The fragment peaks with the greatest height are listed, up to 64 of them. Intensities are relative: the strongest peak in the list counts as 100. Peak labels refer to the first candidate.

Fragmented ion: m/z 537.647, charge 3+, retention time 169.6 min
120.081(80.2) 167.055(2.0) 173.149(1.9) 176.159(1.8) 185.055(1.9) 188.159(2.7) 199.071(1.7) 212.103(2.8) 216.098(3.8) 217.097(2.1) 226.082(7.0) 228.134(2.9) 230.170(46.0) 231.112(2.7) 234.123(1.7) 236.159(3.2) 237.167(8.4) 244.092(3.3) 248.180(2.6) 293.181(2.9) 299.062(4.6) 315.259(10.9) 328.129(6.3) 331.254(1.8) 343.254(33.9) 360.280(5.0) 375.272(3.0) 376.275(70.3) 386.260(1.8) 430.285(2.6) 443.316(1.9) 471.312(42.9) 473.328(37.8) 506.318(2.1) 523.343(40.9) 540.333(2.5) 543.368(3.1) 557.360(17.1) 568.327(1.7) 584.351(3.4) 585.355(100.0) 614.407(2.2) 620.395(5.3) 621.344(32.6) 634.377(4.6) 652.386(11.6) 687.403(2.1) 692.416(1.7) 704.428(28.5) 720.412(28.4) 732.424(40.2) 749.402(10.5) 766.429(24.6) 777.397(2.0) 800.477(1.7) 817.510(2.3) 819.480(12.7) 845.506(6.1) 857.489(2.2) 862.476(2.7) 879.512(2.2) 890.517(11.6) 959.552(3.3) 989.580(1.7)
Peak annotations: 376.28 [y1 +K(tmt)], 523.34 [y2 +F], 652.39 [y3 +E], 766.43 [y4 +N], 879.51 [y5 +L], 343.25 [b1 +(tmt)-I], 471.31 [b2 +Q], 585.36 [b3 +N], 732.42 [b4 +F], 845.51 [b5 +L], 959.55 [b6 +N], 506.32 [y2-NH3], 634.38 [y3-H2O], 749.40 [y4-NH3], 568.33 [b3-NH3], 315.26 [a1], 443.32 [a2], 557.36 [a3], 704.43 [a4], 817.51 [a5], 216.10 [internal NE-CO], 226.08 [internal NE-H2O], 228.13 [internal LN], 244.09 [internal NE], 120.08 [imm(F)], 230.17 [whole tag]
Plausible peptides:
- (tmt)-IQNFLNEFK(tmt) 99%
Formula: C70[13C]8H121N15[15N]2O19 | Theoretical neutral mass: 1609.9234 Da | Share of listed intensity explained: 73% | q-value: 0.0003 | Protein match: Uncharacterized protein CXorf38 (CXorf38, Q8TB03) | Location: 185-193 | Residues whose order the peaks leave open: none
Probably co-isolated: (tmt)-LYDVVAVFPK(tmt) (3+), giving 473.33 [y2], 620.40 [y3], 621.34 [b3], 720.41 [b4], 819.48 [b5], 890.52 [b6], 989.58 [b7]

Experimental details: Taxon: Homo sapiens. Sample details: material: lung tissue; clinical group: never-smoker lung adenocarcinoma without EGFR or ALK alteration; extract: tryptic peptides, high-pH reversed-phase fraction, global proteome; fraction: 23. The proteins underwent trypsin digestion. Fragment spectra were generated by HCD and measured on Q Exactive.